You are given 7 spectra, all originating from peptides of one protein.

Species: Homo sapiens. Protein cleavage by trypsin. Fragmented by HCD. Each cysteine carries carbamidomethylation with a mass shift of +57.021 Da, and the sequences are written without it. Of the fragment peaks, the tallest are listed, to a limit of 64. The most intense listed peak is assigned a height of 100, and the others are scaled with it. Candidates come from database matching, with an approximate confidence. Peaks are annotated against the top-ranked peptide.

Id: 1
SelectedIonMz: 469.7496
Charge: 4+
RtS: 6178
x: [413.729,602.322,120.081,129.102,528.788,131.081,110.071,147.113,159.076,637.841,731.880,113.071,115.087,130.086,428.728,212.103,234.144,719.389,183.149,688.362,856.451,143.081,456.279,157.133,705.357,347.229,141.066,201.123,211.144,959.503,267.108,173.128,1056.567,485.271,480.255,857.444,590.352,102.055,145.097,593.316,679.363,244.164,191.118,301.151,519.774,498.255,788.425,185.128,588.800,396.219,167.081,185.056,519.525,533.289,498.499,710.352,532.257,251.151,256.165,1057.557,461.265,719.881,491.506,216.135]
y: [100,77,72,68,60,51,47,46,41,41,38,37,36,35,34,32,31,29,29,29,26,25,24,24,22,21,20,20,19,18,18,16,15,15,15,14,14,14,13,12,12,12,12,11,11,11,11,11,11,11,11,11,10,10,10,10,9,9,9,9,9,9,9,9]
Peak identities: Imm-E at 102.06, Imm-H at 110.07, internal AA-CO at 115.09, Imm-F at 120.08, y_1-H2O at 129.10, y_1-NH3 at 130.09, a_2 at 131.08, b_2-H2O at 141.07, internal AA at 143.08, y_1 at 147.11, internal AL-CO at 157.13, b_2 at 159.08, internal LS-CO at 173.13, internal AL at 185.13, internal LS at 201.12, b_3-H2O at 212.10, y_2-H2O at 216.14, y_2 at 234.14, internal LH at 251.15, internal AAL at 256.17, internal HE at 267.11, b_4 at 301.15, y_3 at 347.23, y_7++ at 428.73, y_8++ at 485.27, y_9++ at 528.79, y_5 at 590.35, y_10-H2O++ at 593.32, y_11++ at 637.84, y_12-H2O++ at 679.36, y_12++ at 688.36, y_6 at 719.39, y_13++ at 731.88, y_14++ at 788.43, y_7 at 856.45, y_9 at 1056.57
Assignment: GTAALSTAFSLHEKDLSK (confidence 99%)

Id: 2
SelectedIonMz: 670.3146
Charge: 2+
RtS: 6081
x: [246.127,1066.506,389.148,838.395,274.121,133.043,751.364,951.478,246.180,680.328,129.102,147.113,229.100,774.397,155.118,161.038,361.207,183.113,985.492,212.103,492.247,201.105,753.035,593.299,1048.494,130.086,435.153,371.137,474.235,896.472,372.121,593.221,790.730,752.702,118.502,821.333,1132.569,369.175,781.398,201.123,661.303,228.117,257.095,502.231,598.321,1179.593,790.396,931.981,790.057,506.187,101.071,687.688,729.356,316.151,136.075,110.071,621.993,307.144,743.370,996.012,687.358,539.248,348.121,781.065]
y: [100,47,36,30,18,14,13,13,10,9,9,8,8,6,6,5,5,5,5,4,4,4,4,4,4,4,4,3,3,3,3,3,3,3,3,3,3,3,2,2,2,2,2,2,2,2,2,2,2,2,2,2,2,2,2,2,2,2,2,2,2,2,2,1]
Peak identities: y_1-H2O at 129.10, y_1-NH3 at 130.09, a_1 at 133.04, y_1 at 147.11, internal LS-H2O at 183.11, internal LS at 201.12, a_2 at 246.13, y_2 at 246.18, b_2 at 274.12, internal DLS at 316.15, internal TMD at 348.12, y_3 at 361.21, b_3-H2O at 371.14, b_3 at 389.15, internal STMD at 435.15, y_4-H2O at 474.24, y_4 at 492.25, b_4 at 502.23, y_5 at 593.30, precursor-H2O++ at 661.30, y_6 at 680.33, y_7 at 751.36, y_8 at 838.40, y_9 at 951.48, y_10-H2O at 1048.49, y_10 at 1066.51, y_11 at 1179.59
Assignment: CIDLSASTMDVK (confidence 99%)

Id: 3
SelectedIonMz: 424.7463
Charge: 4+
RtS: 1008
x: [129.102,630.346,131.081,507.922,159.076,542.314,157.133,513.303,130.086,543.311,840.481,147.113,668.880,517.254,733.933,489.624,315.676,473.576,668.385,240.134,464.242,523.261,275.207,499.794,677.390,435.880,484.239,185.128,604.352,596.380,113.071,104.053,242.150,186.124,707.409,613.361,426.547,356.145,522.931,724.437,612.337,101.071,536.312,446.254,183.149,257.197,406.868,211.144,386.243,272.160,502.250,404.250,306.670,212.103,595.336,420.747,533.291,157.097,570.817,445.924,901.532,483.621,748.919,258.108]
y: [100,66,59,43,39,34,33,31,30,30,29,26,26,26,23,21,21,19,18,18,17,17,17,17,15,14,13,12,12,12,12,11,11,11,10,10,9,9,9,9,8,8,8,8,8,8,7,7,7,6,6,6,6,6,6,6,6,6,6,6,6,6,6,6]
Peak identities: Imm-Q at 101.07, y_1-H2O at 129.10, y_1-NH3 at 130.09, a_2 at 131.08, y_1 at 147.11, internal AL-CO at 157.13, b_2 at 159.08, internal PL-CO at 183.15, internal AL at 185.13, internal PL at 211.14, b_3-H2O at 212.10, internal LQ at 242.15, y_2-H2O at 257.20, internal QE at 258.11, internal SAL at 272.16, y_2 at 275.21, y_5-H2O++ at 306.67, y_5++ at 315.68, internal PEE at 356.15, y_3-H2O at 386.24, y_3 at 404.25, y_7++ at 420.75, internal PEEK at 484.24, y_12+++ at 489.62, y_13+++ at 513.30, y_4 at 533.29, y_14+++ at 542.31, y_10-H2O++ at 604.35, y_5-H2O at 612.34, y_10++ at 613.36, y_5 at 630.35, y_11-H2O++ at 668.39, y_11-NH3++ at 668.88, y_11++ at 677.39, y_12++ at 733.93, y_7 at 840.48
Assignment: ASALQEKKPLPEEKK (confidence 99%)

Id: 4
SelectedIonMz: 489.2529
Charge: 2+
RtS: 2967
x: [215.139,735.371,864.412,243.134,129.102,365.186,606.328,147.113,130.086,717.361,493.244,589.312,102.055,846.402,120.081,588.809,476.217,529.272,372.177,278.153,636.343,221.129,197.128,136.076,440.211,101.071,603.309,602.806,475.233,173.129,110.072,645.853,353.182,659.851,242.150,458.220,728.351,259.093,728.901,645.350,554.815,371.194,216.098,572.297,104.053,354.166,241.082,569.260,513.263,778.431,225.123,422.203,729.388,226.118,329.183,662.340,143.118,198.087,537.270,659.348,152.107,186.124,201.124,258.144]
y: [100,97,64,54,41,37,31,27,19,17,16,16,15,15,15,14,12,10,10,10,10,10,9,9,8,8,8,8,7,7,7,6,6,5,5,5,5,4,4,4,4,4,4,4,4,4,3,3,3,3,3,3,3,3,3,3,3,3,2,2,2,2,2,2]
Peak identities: Imm-Q at 101.07, Imm-E at 102.06, Imm-M at 104.05, y_1-H2O at 129.10, y_1-NH3 at 130.09, y_1 at 147.11, internal QS-H2O at 198.09, a_2 at 215.14, internal QS at 216.10, b_2-H2O at 225.12, internal EE-H2O at 241.08, internal LQ at 242.15, b_2 at 243.13, internal EE at 259.09, y_2 at 278.15, internal LQS at 329.18, internal ELQ-H2O at 353.18, b_3-H2O at 354.17, y_3 at 365.19, internal ELQ at 371.19, b_3 at 372.18, y_4-H2O at 475.23, y_4-NH3 at 476.22, y_4 at 493.24, y_5 at 606.33, y_6-H2O at 717.36, y_6 at 735.37, y_7-H2O at 846.40, y_7 at 864.41
Assignment: LEELQSMK (confidence 99%)

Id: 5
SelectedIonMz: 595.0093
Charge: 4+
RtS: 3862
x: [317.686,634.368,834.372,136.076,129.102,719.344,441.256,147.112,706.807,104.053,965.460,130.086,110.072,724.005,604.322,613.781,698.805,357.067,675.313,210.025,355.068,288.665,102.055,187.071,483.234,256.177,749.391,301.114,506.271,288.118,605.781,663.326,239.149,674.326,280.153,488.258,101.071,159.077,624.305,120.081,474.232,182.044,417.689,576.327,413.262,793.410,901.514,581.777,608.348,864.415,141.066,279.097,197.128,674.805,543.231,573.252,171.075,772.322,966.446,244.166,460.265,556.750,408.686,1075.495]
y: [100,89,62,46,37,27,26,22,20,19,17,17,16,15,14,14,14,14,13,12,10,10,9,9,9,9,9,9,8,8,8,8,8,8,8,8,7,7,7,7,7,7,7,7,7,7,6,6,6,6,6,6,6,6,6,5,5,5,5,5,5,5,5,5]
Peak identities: Imm-Q at 101.07, Imm-E at 102.06, Imm-M at 104.05, b_2-NH3++ at 120.08, y_1-H2O at 129.10, y_1-NH3 at 130.09, Imm-Y at 136.08, y_1 at 147.11, internal GE-CO at 159.08, internal GE at 187.07, b_2-NH3 at 239.15, b_2 at 256.18, internal YD at 279.10, internal GEN at 301.11, y_5++ at 317.69, b_7-H2O++ at 408.69, a_4 at 413.26, b_7++ at 417.69, b_4 at 441.26, y_8-H2O++ at 474.23, y_8++ at 483.23, internal PRSF at 488.26, y_9++ at 556.75, a_5 at 576.33, y_10-CH4SO++ at 581.78, b_5 at 604.32, y_10++ at 613.78, y_5 at 634.37, y_12-CH4SO++ at 674.81, y_12++ at 706.81, b_6 at 719.34, y_6 at 749.39, y_13++ at 772.32, b_7 at 834.37, y_7 at 864.42, y_8 at 965.46
Assignment: VRGQYDDMGENM[Oxidation]TDDPRSFK (confidence 95%); or VRGQYDDM[Oxidation]GENMTDDPRSFK (confidence 5%)
The peaks do not settle the modification site.

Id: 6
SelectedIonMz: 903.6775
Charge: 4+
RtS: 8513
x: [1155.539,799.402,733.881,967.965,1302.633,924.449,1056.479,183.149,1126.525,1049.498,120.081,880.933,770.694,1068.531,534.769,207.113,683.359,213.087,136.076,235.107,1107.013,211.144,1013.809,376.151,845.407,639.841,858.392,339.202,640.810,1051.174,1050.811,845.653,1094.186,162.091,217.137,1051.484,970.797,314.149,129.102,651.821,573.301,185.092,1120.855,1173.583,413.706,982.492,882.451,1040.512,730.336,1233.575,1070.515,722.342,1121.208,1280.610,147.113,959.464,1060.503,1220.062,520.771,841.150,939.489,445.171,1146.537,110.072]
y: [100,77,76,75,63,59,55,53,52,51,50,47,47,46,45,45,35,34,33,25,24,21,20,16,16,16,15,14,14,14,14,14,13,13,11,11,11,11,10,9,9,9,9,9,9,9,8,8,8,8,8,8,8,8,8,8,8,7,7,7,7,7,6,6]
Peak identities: Imm-F at 120.08, Imm-Y at 136.08, internal PI-CO at 183.15, internal SP at 185.09, a_2 at 207.11, internal PI at 211.14, internal PD at 213.09, b_2 at 235.11, b_3-H2O at 314.15, internal PIQ at 339.20, internal PDY at 376.15, b_5 at 573.30, y_13++ at 639.84, b_11++ at 651.82, y_14++ at 683.36, y_15++ at 733.88, y_22+++ at 770.69, y_16++ at 799.40, y_17++ at 880.93, y_18++ at 924.45, y_19++ at 967.97, y_27+++ at 970.80, y_28+++ at 1013.81, y_20++ at 1049.50, y_29+++ at 1056.48, b_9 at 1060.50, y_30+++ at 1094.19, y_21++ at 1107.01, y_31+++ at 1126.53, b_32+++ at 1146.54, y_22++ at 1155.54, b_10 at 1173.58, y_23++ at 1220.06, b_11 at 1302.63
Assignment: FSPIQESRDLEPDYSSYMTSSTSSIGGISSRAR (confidence 99%)

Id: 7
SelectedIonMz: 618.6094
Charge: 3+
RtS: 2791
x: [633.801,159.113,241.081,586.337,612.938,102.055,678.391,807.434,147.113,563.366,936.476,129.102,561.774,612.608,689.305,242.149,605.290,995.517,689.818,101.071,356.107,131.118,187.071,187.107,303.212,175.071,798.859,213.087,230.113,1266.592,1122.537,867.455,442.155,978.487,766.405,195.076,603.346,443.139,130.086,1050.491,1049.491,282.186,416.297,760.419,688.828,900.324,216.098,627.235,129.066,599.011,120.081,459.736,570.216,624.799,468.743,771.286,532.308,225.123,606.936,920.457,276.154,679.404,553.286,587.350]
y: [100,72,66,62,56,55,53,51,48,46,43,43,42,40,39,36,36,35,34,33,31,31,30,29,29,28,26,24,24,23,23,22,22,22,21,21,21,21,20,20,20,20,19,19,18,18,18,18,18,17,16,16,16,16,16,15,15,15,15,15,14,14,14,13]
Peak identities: a_1 at 101.07, Imm-E at 102.06, Imm-F at 120.08, y_1-H2O at 129.10, y_1-NH3 at 130.09, y_1 at 147.11, internal GE at 187.07, internal SQ at 216.10, a_2 at 230.11, b_2-NH3 at 241.08, y_4++ at 282.19, y_2 at 303.21, b_3-NH3 at 356.11, y_3 at 416.30, b_4-H2O at 442.16, b_4-NH3 at 443.14, y_7-H2O++ at 459.74, y_7++ at 468.74, y_9++ at 561.77, y_4 at 563.37, b_5-H2O at 570.22, y_10++ at 605.29, precursor-H2O+++ at 612.61, precursor-NH3+++ at 612.94, y_11-H2O++ at 624.80, b_6-H2O at 627.24, y_11++ at 633.80, y_5 at 678.39, y_12-H2O++ at 688.83, b_8-H2O at 771.29, y_14++ at 798.86, y_6 at 807.43, b_9-H2O at 900.32, y_7 at 936.48, y_9 at 1122.54, y_11 at 1266.59
Assignment: QEDSQGSGEEEDFIRK (confidence 99%)

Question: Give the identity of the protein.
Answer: Protein piccolo (PCLO, Q9Y6V0).